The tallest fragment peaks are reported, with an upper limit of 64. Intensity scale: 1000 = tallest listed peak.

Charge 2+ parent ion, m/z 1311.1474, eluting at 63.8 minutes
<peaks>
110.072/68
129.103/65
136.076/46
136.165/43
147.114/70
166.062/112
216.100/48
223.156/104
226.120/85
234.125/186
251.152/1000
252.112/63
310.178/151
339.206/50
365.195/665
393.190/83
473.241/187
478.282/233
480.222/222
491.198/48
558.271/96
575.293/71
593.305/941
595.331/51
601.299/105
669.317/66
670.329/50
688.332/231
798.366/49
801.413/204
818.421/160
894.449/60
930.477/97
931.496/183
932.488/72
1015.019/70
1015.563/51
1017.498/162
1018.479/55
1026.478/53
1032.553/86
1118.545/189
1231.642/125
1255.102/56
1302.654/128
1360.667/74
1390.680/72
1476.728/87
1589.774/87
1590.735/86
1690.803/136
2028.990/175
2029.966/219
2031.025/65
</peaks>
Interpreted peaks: 251.15 -> b2 | 593.31 -> b5 | 365.20 -> b3 | 478.28 -> b4 | 688.33 -> y5 | 480.22 -> internal HNID | 801.41 -> y6 | 1118.55 -> y9 | 473.24 -> y3 | 931.50 -> b8 | 2028.99 -> y17 | 1017.50 -> y8 | 818.42 -> b7 | 310.18 -> y2 | 1690.80 -> y14 | 1302.65 -> p-NH3 2+ | 1231.64 -> y10 | 601.30 -> y4 | 223.16 -> a2 | 930.48 -> y7 | 1032.55 -> b9 | 226.12 -> internal PQ | 1360.67 -> y11 | 1390.68 -> b12 | 575.29 -> b5-H2O | 147.11 -> y1 | 110.07 -> immonium H | 129.10 -> y1-H2O | 252.11 -> internal HN | 670.33 -> y5-H2O | 339.21 -> internal PQL | 216.10 -> internal TN | 136.08 -> immonium Y
Match: LHNIDPQLTNDEITSELSQYYK
Confidence in the match: 99%
Elemental formula: C115H177N29O41
Error: +5.6 ppm
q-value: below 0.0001
Neutral mass: 2620.280 Da
Order not shown by the fragments: L1-H2, P6-Q7, N10-D11

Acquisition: This sample is of Saccharomyces cerevisiae origin. The sample: material: mitochondria; genotype: wild type; method: Orbitrap Exploris 480, DDA positive mode. Digest: trypsin. Fragmentation was carried out by HCD.